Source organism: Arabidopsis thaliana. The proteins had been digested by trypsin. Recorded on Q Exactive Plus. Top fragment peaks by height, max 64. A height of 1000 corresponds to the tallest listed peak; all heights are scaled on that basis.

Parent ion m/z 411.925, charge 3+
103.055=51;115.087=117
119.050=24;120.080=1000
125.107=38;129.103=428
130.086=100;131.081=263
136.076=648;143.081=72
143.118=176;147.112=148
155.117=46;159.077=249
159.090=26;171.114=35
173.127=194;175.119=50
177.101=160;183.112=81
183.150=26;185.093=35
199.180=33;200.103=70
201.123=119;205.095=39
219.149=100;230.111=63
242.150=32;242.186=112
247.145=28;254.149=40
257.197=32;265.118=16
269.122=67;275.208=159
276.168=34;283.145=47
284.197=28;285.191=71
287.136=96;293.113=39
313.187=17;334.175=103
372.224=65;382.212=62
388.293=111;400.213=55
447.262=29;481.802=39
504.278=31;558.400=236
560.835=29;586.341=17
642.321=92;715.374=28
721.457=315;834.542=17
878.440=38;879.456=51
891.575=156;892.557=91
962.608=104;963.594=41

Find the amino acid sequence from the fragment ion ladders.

Since the precursor at m/z 411.925 has charge 3+, its neutral mass is 1232.753 Da.

The y series goes from the C-terminus, and its starting value is water plus a proton (19.018):
y1 147.112: +128.094 = K
y2 275.208: +128.096 = K
y3 388.293: +113.085 = L/I
y5 558.400: +170.107 = perhaps A + V, or G + L/I (order unknown)
y6 721.457: +163.057 = Y
y7 834.542: +113.085 = L/I
y8 891.575: +57.033 = G
y9 962.608: +71.033 = A
End of the y ladder to MH+: 271.15 = unidentified residues

Here is the b series, read from the N-terminus and starting from a proton (1.007):
b2 201.123: +200.116 = perhaps L/I + S, or T + V (order unknown)
b(n) 400.213: +199.090 = perhaps A + Q (order unknown)

Across the two ladders, b 201.123 to the complement of y 962.608: 71.04 = A

Sequence with mass gaps: (200.116 Da)AAGLY(170.107 Da)LKK. L = Leu or Ile.

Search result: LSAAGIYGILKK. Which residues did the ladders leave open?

200.116 Da is LS, whose residues add up to 200.116.
170.107 Da is GI, whose residues add up to 170.106.
The peptide's calculated mass is 1232.749 Da.

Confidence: 99%
Peaks accounted for: [(129.103, "y1-H2O"), (130.086, "y1-NH3"), (136.076, "imm. Y"), (147.112, "y1"), (173.127, "a2"), (183.112, "b2-H2O"), (200.103, "internal AAG"), (201.123, "b2"), (230.111, "internal SAA"), (242.150, "internal AGI"), (254.149, "b3-H2O"), (257.197, "y2-H2O"), (275.208, "y2"), (284.197, "internal GIL"), (287.136, "internal SAAG"), (313.187, "internal AAGI"), (334.175, "internal GIY"), (372.224, "a5"), (382.212, "b5-H2O"), (388.293, "y3"), (400.213, "b5"), (481.802, "y9^2"), (558.400, "y5"), (560.835, "y11^2"), (715.374, "b8-H2O"), (721.457, "y6"), (834.542, "y7"), (891.575, "y8"), (962.608, "y9")]